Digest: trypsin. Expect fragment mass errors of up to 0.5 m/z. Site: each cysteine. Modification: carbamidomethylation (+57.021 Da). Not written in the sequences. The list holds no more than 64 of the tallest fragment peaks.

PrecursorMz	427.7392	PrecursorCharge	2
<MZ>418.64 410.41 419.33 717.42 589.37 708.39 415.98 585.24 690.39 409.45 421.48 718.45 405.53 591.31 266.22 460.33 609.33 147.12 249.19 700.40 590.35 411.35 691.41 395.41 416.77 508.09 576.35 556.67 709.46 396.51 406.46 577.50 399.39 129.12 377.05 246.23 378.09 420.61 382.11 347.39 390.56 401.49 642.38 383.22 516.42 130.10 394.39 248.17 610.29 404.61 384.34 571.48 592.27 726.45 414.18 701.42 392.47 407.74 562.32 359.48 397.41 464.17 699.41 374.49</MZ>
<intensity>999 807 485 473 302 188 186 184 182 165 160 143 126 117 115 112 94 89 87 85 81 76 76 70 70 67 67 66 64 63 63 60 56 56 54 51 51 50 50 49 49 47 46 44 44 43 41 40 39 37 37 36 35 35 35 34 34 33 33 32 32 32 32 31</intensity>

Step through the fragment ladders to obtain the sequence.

The precursor sits at m/z 427.7392 with charge 2+, so the neutral mass is 853.464 Da.

y ladder as read from the C-terminus, with water plus a proton (19.018) as the base:
y1 147.12: +128.10 = K/Q
y2 246.23: +99.11 = V
y3 347.39: +101.16 = T
y4 460.33: +112.94 = L/I
y5 589.37: +129.04 = E
y6 717.42: +128.05 = K/Q
Last y -> MH+ (whole peptide): 137.05 = H

b ions: N-terminus first, starting mass one proton (1.007):
b2 266.22: +265.21 = possibly H + K/Q (order not shown)
b 609.33: +343.11 = unidentified residues
b 708.39: +99.06 = V
Beyond the last b ion, up to the whole peptide (MH+, less water): 128.07 = K/Q

This spectrum was matched to HQELTVK, which has a computed mass of 853.466 Da. The masses do not tell L from I or K from Q, so that choice is not read from the ladders.

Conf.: 0.99
Fragment annotation: 418.64 precursor-H2O^2, 717.42 y6, 589.37 y5, 708.39 b6, 690.39 b6-H2O, 718.45 y6+i, 591.31 b5-H2O, 266.22 b2, 460.33 y4, 609.33 b5, 147.12 y1, 249.19 b2-NH3, 700.40 y6-NH3, 590.35 y5+i, 709.46 b6+i, 129.12 y1-H2O, 246.23 y2, 347.39 y3, 248.17 b2-H2O, 610.29 b5+i, 701.42 y6-NH3+i, 699.41 y6-H2O